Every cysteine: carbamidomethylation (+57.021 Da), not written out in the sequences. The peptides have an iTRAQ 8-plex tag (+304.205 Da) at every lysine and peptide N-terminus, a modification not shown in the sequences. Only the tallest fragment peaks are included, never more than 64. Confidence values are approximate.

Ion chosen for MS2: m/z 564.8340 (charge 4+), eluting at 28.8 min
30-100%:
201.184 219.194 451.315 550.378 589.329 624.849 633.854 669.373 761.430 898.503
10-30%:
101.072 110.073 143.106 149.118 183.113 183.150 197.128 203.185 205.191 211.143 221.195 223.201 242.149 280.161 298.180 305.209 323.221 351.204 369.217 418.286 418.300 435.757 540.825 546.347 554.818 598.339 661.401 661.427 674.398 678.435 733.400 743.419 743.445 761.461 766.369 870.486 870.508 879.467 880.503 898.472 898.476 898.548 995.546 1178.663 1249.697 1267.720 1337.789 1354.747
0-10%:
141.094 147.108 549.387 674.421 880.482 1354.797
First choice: LQQSHPLSAAQIQVK
Confidence in the match: 99%
Next best: nothing close
Chemical formula: C86[13C]14H170N28[15N]2O28 | Cleavages seen: 14 of 14 | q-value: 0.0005 | Protein's organism: Felis catus | Measured neutral mass: 2255.307 Da | Order not fixed by the main ion series: none
Ion assignments:
y1 451.315
b5 898.503
y2 550.378
b8-H2O++ 589.329
b9-H2O++ 624.849
b10++ 669.373
b9++ 633.854
b8++ 598.339
b11++ 733.400
b7++ 554.818
b4 761.461
H immonium 110.073
whole tag 305.209
a5 870.508
b2 546.347
b1 418.300
y3-NH3 661.427
internal-PL 211.143
y3 678.435
internal-QI 242.149
internal-PL-CO 183.150
b5-H2O 880.503
b6 995.546
b9-NH3 1249.697
b8-NH3 1178.663
b4-H2O 743.445
b3 674.421

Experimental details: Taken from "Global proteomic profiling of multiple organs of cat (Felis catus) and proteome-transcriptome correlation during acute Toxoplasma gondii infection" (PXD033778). Taxonomy: Felis catus. Experimental condition: time: 7 days post-infection. The digesting enzyme was trypsin. Spectrometer: TripleTOF 5600.